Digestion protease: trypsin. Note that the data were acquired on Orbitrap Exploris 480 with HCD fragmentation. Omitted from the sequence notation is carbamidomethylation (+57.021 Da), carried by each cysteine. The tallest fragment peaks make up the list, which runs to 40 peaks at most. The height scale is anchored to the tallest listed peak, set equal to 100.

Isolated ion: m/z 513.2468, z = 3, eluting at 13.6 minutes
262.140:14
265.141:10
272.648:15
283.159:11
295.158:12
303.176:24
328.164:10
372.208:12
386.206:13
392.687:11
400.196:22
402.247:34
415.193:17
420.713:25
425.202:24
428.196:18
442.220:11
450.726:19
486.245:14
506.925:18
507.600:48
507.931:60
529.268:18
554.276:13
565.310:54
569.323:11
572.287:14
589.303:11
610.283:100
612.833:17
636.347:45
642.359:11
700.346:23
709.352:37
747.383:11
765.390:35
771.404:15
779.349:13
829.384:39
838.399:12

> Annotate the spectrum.
y2 +DK	262.140
y3 +Y	425.202
y5 +GQ	610.283
y6 +V	709.352
y7 +E	838.399
b5	572.287
b6 +Q	700.346
b7 +E	829.384
b7²⁺	415.193
b5-H2O	554.276

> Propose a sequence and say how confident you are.
LAHSYQEVGQYDK
ID confidence: 99%
Lower-ranked matches: n/a

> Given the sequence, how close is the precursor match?
Calculated m/z 513.2476 implies an error of -1.5 ppm.

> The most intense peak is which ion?
The peak at m/z 610.283 belongs to y5, i.e. the last 5 residues (GQYDK), charge 1+.

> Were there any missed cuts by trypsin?
Zero missed sites.

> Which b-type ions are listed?
b5, b6 and b7.